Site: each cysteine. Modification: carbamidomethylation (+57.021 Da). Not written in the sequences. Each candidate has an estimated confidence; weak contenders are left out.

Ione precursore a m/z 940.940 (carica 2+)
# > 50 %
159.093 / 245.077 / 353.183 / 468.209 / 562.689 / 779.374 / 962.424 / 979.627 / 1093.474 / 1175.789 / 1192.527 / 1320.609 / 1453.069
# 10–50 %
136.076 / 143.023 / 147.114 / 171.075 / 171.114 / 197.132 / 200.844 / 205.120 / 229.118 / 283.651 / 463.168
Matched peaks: 205.120: y2 +SV, 353.183: b3 +(pyro)-QLQ, 468.209: b4 +D, 962.424: b8, 1093.474: b9 +M, 1192.527: b10 +V, 1320.609: b11 +Q, 197.132: a2
Proposed sequence: (pyro)-QLQDELDHMVQELNSV - 0.90
PTMs: cyclisation to pyroglutamate on the N-terminus | Elemental formula: C79H125N21O30S | Share of listed intensity explained: 39% | Precursor neutral mass: 1879.865 Da

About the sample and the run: Protease: trypsin. Fragmentation method: HCD.